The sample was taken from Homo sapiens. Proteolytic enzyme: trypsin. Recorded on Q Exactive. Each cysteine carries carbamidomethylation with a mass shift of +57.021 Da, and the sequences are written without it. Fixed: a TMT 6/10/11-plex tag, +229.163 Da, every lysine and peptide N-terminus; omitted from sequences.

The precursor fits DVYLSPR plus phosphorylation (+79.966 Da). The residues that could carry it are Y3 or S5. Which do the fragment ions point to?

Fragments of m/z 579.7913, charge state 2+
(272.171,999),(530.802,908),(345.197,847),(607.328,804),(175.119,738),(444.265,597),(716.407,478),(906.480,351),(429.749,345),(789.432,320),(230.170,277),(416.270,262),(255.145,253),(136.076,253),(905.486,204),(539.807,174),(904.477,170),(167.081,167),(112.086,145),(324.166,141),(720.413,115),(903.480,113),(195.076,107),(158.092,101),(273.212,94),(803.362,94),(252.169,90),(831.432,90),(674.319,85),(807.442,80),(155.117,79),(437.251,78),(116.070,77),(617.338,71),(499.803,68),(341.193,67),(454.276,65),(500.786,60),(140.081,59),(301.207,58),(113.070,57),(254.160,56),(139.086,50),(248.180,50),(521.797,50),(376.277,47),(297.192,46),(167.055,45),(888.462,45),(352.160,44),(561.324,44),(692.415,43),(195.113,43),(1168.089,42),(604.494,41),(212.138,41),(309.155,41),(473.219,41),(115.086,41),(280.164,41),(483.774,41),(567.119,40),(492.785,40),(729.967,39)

The assignment to S5 agrees with b3 at 607.328 and b4 at 720.413, while the assignment to Y3 does not. Modified at S5: DVYLS(+79.97)PR.

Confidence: very high, 99%
Assignments:
- 112.086: imm(R-NH3)
- 136.076: imm(Y)
- 158.092: y1-NH3
- 175.119: y1
- 230.170: tag ion
- 254.160: y2-H2O
- 255.145: y2-NH3
- 272.171: y2
- 341.193: y3-H3PO4
- 345.197: b1
- 416.270: a2
- 444.265: b2
- 454.276: y4-H3PO4
- 530.802: precursor-H3PO4^2
- 607.328: b3
- 617.338: y5-H3PO4
- 692.415: a4
- 716.407: y6-H3PO4
- 720.413: b4
- 789.432: b5-H3PO4